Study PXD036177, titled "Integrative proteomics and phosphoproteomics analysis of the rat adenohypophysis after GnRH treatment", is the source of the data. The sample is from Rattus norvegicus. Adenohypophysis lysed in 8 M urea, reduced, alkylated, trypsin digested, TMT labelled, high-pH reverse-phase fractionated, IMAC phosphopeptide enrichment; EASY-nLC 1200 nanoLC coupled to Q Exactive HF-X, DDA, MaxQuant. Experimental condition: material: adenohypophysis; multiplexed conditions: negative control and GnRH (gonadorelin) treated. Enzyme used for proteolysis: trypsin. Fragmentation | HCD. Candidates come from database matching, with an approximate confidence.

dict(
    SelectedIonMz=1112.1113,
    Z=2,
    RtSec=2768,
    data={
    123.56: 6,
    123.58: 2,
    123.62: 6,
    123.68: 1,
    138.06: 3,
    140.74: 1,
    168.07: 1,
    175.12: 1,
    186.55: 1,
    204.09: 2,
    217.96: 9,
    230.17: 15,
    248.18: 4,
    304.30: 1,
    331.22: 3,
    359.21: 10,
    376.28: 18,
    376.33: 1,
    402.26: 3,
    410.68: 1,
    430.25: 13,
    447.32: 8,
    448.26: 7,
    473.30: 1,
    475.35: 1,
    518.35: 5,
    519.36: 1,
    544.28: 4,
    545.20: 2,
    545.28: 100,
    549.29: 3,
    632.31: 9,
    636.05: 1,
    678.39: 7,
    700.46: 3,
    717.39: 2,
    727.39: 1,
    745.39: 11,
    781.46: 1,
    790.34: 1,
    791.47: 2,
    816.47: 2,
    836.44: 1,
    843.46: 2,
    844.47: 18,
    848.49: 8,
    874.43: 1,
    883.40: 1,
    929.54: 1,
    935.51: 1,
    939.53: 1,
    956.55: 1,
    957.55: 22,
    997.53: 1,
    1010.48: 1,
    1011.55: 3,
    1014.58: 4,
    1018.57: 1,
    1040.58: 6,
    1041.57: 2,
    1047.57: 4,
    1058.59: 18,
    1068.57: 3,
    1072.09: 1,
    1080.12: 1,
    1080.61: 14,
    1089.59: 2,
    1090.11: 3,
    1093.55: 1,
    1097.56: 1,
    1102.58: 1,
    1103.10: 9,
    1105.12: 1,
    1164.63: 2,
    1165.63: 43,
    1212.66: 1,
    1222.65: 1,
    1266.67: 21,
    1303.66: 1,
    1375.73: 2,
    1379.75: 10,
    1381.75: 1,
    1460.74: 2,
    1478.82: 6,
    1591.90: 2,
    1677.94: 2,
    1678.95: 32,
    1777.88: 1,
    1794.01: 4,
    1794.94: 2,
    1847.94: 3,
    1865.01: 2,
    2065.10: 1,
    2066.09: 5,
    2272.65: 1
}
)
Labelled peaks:
376.28,y1
447.32,y2
518.35,y3
678.39,y4
791.47,y5
848.49,y6
1011.55,y7
1068.57,y8
1165.63,y9
1266.67,y10
1379.75,y11
1478.82,y12
1591.90,y13
1678.95,y14
1865.01,y16
359.21,b1
430.25,b2
545.28,b3
632.31,b4
745.39,b5
844.47,b6
957.55,b7
1058.59,b8
1212.66,b10
1375.73,b11
1847.94,b16
727.39,b5-H2O
939.53,b7-H2O
1040.58,b8-H2O
1041.57,b8-NH3
331.22,a1
402.26,a2
717.39,a5
816.47,a6
1103.10,p-H2O++
230.17,cleaved tag
Candidates:
1. (+229.16)-EAN(+0.98)SIVITPGYGLC(+57.02)AAK(+229.16) | 0.99
Theoretical neutral mass: 2222.2023 Da | Intensity explained: 76% | Cleavages seen: 16 of 16 | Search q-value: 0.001 | Residues the ladder does not order: none